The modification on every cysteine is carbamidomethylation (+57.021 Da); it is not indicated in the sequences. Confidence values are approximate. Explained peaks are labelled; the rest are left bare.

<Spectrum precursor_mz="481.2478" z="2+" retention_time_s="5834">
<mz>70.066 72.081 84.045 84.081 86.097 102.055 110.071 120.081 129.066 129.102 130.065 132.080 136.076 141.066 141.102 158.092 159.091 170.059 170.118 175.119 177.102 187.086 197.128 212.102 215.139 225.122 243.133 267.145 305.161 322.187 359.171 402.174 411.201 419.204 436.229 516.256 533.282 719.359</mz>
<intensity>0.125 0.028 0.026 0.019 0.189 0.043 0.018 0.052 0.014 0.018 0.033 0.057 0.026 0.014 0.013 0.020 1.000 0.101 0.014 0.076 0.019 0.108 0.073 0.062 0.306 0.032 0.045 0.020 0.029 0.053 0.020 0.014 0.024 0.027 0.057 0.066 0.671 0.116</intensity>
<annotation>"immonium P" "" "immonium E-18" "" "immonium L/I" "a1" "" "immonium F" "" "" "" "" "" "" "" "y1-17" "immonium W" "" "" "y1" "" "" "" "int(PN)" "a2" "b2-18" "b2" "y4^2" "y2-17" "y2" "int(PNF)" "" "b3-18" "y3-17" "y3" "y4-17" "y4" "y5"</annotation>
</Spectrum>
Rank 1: ELWPNFR
Match confidence: almost certain, 99%
Formula: C46H64N12O11
Mass error: -0.7 ppm
Intensity explained: 84%
Cleavages seen: 5 of 6
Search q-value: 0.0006
Precursor neutral mass: 960.481 Da
Residues the ladder does not order: E1-L2

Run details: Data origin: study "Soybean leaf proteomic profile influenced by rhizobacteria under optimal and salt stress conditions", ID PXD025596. Sampled organism(s): Glycine max. Experimental condition: material: leaf; setting: growth chamber, vermiculite; time: 28 days after planting. The enzyme used for digestion was trypsin. Spectrometer: Q Exactive HF.